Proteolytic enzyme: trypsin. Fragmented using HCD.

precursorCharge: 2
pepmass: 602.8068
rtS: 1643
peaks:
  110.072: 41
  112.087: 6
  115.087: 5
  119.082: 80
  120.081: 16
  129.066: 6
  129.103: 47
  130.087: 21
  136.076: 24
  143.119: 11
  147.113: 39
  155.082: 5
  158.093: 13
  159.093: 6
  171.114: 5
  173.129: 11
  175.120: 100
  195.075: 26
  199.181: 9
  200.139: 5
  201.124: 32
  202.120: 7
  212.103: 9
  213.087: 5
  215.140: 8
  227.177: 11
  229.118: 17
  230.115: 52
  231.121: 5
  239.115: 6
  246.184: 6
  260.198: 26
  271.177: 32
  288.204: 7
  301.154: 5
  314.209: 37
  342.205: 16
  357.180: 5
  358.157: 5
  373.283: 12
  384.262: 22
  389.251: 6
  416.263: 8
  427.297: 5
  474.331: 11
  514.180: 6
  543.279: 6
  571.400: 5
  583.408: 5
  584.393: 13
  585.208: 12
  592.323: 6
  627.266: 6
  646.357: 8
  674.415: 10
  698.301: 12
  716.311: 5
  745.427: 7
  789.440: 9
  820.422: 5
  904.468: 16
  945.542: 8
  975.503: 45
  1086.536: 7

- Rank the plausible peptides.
  1) TQADDAETIIK (near certain)

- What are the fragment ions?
  147.113 is y1; 260.198 is y2; 373.283 is y3; 474.331 is y4; 674.415 is y6; 789.440 is y7; 904.468 is y8; 975.503 is y9; 230.115 is b2; 301.154 is b3; 129.103 is y1-H2O; 130.087 is y1-NH3; 1086.536 is y10-NH3; 543.279 is y10-H2O 2+; 212.103 is b2-H2O; 213.087 is b2-NH3; 514.180 is b5-NH3; 202.120 is a2

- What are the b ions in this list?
  b2 and b3.